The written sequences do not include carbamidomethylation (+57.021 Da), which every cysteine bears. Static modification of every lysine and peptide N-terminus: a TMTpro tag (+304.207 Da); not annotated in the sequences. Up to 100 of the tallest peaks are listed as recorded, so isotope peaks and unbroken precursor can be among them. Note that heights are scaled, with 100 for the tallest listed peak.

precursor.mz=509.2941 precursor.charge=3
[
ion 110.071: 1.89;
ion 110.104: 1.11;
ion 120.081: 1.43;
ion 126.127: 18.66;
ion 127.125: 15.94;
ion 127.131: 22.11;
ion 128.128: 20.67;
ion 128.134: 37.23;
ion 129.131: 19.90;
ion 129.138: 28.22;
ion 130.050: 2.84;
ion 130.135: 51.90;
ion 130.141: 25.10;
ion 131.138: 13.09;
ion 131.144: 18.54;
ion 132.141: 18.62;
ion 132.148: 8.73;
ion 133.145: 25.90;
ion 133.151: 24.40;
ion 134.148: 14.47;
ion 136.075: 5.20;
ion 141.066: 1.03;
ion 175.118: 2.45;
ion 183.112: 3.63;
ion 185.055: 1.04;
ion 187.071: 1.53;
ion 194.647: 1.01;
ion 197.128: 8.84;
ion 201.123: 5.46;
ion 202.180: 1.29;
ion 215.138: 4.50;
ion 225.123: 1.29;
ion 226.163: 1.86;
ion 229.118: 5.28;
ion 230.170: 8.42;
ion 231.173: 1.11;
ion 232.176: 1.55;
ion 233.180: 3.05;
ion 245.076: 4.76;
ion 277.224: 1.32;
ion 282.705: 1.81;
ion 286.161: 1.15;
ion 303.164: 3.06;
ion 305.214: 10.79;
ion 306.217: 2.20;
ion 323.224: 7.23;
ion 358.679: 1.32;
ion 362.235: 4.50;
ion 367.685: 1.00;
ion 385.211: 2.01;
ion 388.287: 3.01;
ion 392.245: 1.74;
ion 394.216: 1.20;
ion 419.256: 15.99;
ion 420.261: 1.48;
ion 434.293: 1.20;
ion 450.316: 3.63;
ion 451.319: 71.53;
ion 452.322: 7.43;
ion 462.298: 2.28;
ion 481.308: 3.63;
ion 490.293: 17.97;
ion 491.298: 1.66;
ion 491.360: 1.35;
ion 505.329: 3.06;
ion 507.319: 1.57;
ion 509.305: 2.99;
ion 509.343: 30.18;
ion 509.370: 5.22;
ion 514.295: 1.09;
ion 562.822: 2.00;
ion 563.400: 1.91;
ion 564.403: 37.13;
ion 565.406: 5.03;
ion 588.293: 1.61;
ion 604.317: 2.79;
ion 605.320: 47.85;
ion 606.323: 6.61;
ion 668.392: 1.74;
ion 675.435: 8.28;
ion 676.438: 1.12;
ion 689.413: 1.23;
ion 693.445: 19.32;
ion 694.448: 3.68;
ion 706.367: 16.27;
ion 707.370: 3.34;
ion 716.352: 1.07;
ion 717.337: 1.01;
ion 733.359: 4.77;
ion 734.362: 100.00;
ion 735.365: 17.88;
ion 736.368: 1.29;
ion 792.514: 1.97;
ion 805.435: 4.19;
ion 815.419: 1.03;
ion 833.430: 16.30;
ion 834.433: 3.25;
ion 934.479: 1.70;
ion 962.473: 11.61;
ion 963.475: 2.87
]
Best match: NADEVELK
Certainty: very strong, 99%
Modified residues: only the fixed ones; Formula: C54[13C]14H114N12[15N]4O22; Monoisotopic mass: 1524.8645 Da; Precursor mass error: -2.6 ppm; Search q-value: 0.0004; Protein match: Collagen alpha-1(XII) chain (COL12A1, Q99715); Location: 1337-1344; Organism: Homo sapiens; Order not fixed by the main ion series: none
Ions assigned:
126.13,reporter ion
127.13,reporter ion
127.13,reporter ion
128.13,reporter ion
128.13,reporter ion
129.13,reporter ion
129.14,reporter ion
130.14,reporter ion
130.14,reporter ion
131.14,reporter ion
131.14,reporter ion
132.14,reporter ion
132.15,reporter ion
133.15,reporter ion
133.15,reporter ion
134.15,reporter ion
187.07,int(AD)
201.12,int(EV-CO)
226.16,y1++
229.12,int(EV)
245.08,int(DE)
282.71,y2++
305.21,whole tag
306.22,whole tag isotope
419.26,b1
420.26,b1 isotope
434.29,y1-NH3
451.32,y1
452.32,y1 isotope
462.30,a2
490.29,b2
491.30,b2 isotope
564.40,y2
565.41,y2 isotope
588.29,b3-NH3
605.32,b3
606.32,b3 isotope
675.44,y3-H2O
676.44,y3-H2O isotope
693.45,y3
694.45,y3 isotope
706.37,a4
707.37,a4 isotope
716.35,b4-H2O
717.34,b4-NH3
734.36,b4
735.37,b4 isotope
736.37,b4 2nd isotope
792.51,y4
805.44,a5
815.42,b5-H2O
833.43,b5
834.43,b5 isotope
934.48,a6
962.47,b6
963.48,b6 isotope

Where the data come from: Sample origin: Homo sapiens. Proteins were subjected to digestion with trypsin. The peptide ions were fragmented by HCD; the mass spectrometer was Orbitrap Exploris 480.